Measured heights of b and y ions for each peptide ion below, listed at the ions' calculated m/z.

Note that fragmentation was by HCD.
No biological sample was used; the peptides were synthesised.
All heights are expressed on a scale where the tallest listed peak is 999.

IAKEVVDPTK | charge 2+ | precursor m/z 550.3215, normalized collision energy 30
147.113 / 170 = y1
185.128 / 120 = b2
248.160 / 60 = y2
313.223 / 70 = b3
345.213 / 999 = y3
442.266 / 180 = b4
458.261 / 769 = y8++
460.240 / 110 = y4
493.779 / 470 = y9++
541.334 / 140 = b5
559.309 / 150 = y5
640.403 / 70 = b6
658.377 / 270 = y6
755.430 / 330 = b7
787.420 / 559 = y7
915.515 / 280 = y8
953.530 / 30 = b9
986.552 / 120 = y9

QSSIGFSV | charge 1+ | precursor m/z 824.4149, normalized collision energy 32
118.086 / 39 = y1
205.118 / 649 = y2
216.098 / 999 = b2
303.130 / 765 = b3
352.187 / 234 = y3
409.208 / 91 = y4
416.214 / 169 = b4
473.235 / 195 = b5
522.292 / 156 = y5
609.324 / 52 = y6
620.304 / 104 = b6
707.336 / 117 = b7

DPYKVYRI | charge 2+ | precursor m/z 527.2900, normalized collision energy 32
213.087 / 200 = b2
288.203 / 40 = y2
339.719 / 80 = y5++
376.150 / 70 = b3
421.250 / 130 = y6++
451.266 / 260 = y3
461.743 / 80 = b7++
469.777 / 999 = y7++
504.245 / 20 = b4
550.335 / 719 = y4
603.314 / 30 = b5
678.430 / 849 = y5
841.493 / 519 = y6
938.546 / 20 = y7

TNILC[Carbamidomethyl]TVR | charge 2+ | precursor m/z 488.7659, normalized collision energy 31
175.119 / 90 = y1
216.098 / 839 = b2
274.187 / 30 = y2
324.679 / 10 = y5++
329.182 / 140 = b3
375.235 / 120 = y3
535.266 / 809 = y4
648.350 / 999 = y5
761.434 / 589 = y6
875.477 / 60 = y7